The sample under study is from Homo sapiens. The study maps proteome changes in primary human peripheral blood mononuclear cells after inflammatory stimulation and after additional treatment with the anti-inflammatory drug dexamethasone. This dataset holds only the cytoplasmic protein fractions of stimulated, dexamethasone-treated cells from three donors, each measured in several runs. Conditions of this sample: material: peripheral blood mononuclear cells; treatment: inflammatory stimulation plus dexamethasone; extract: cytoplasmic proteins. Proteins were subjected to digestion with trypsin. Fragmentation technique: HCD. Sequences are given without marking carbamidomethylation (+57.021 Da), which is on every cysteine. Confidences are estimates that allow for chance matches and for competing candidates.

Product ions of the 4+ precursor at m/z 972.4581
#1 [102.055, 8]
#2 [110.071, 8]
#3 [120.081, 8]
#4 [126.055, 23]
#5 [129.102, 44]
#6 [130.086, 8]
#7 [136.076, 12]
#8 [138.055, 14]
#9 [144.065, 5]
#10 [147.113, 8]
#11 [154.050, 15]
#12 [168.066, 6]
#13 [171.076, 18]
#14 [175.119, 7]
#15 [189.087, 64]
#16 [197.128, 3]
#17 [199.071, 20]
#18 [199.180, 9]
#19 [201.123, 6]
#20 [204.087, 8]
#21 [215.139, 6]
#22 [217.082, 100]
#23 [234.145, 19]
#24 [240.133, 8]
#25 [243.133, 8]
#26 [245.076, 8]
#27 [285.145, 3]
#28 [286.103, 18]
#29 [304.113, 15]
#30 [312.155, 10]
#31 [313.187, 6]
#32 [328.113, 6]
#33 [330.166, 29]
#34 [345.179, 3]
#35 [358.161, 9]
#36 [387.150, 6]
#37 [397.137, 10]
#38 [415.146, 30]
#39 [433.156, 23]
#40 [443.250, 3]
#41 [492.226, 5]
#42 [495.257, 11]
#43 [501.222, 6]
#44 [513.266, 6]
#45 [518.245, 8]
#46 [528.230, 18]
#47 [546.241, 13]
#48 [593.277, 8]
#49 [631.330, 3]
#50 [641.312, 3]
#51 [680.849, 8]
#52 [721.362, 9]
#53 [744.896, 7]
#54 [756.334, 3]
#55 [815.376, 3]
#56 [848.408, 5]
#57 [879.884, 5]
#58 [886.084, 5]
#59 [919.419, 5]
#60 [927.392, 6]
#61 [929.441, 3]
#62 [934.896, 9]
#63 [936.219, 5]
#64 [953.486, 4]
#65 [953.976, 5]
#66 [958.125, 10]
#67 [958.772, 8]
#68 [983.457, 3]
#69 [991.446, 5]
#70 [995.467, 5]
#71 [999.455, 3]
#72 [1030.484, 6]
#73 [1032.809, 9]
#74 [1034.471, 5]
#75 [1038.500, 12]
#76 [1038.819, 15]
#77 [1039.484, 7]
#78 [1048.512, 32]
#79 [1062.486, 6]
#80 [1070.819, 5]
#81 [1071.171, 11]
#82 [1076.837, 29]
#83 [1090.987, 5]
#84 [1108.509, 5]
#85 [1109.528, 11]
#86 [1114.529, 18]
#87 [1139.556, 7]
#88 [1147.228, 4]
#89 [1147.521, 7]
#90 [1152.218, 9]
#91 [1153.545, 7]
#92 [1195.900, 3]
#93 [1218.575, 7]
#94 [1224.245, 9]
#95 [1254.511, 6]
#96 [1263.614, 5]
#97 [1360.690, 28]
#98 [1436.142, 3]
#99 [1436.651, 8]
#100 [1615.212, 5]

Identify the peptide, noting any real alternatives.
SESELIDELSEDFDRSECKEKPSKPTEKTEESK (confidence 99%)

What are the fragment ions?
147.113	y1
234.145	y2
492.226	y4
593.277	y5
721.362	y6
1048.512	y9
1360.690	y12
680.849	y12²⁺
744.896	y13²⁺
953.486	y16²⁺
1139.556	y19²⁺
995.467	y25³⁺
1038.500	y26³⁺
1076.837	y27³⁺
1114.529	y28³⁺
1152.218	y29³⁺
1224.245	y31³⁺
217.082	b2
304.113	b3
433.156	b4
546.241	b5
1218.575	b31³⁺
129.102	y1-H2O
130.086	y1-NH3
345.179	y3-H2O
199.071	b2-H2O
286.103	b3-H2O
415.146	b4-H2O
528.230	b5-H2O
641.312	b6-H2O
756.334	b7-H2O
189.087	a2
518.245	a5
201.123	LS internal
215.139	EL-CO internal
243.133	EL internal
245.076	DE internal
312.155	SEL-H2O internal
313.187	KPS internal
330.166	SEL internal
358.161	IDE internal
443.250	SELI internal
102.055	imm. E
120.081	imm. F

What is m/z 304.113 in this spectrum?
m/z 304.113 is due to b3, that is, the first 3 residues (SES), charge 1+.